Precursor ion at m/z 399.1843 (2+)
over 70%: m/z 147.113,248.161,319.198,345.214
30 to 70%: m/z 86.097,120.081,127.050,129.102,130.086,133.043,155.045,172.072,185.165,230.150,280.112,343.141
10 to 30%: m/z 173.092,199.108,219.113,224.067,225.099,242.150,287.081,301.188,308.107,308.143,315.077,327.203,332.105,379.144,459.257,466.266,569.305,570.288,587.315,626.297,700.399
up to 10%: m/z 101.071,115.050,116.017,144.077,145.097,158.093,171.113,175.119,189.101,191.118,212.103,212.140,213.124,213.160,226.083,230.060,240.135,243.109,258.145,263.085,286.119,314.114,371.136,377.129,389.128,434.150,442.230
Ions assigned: 147.113 y1, 248.161 y2, 319.198 y3, 466.266 y4, 626.297 y5, 172.072 b2, 332.105 b3, 129.102 y1-18, 130.086 y1-17, 230.150 y2-18, 301.188 y3-18, 155.045 b2-17, 315.077 b3-17, 144.077 a2, 145.097 internal AT-28, 173.092 internal AT, 191.118 internal FA-28, 219.113 internal FA, 280.112 internal C(cam)F-28, 308.107 internal C(cam)F, 379.144 internal C(cam)FA, 120.081 imm F, 133.043 imm C(cam)
Assignment: GNC(cam)FATK
Est. probability: 0.98
Modifications: carbamidomethylation on C3
Chemical formula: C33H52N10O11S
Calculated mass: 796.3538 Da
Precursor error: +0.3 ppm
Bonds covered: 5 of 6
Protein match: 4-phosphoerythronate dehydrogenase (pdxB, D5RE86)
Taxon: Fusobacterium nucleatum
Observed mass: 796.354 Da

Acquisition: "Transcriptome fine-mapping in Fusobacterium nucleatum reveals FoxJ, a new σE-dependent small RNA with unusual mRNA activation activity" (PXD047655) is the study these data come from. Organism of origin: Fusobacterium nucleatum subsp. nucleatum ATCC 23726. The study maps transcript 5' and 3' ends in Fusobacterium nucleatum and characterises FoxJ, a sigma E-dependent small RNA. Proteomics compared cells overexpressing FoxJ from a plasmid with empty-plasmid controls, by analysis of an excised SDS gel band and by label-free total proteome analysis. Sample details: strain: ATCC 23726; material: cells; genome: NZ_CP028109.1. Cleavage enzyme: trypsin. Mass spectrometer Orbitrap Fusion, fragmentation HCD.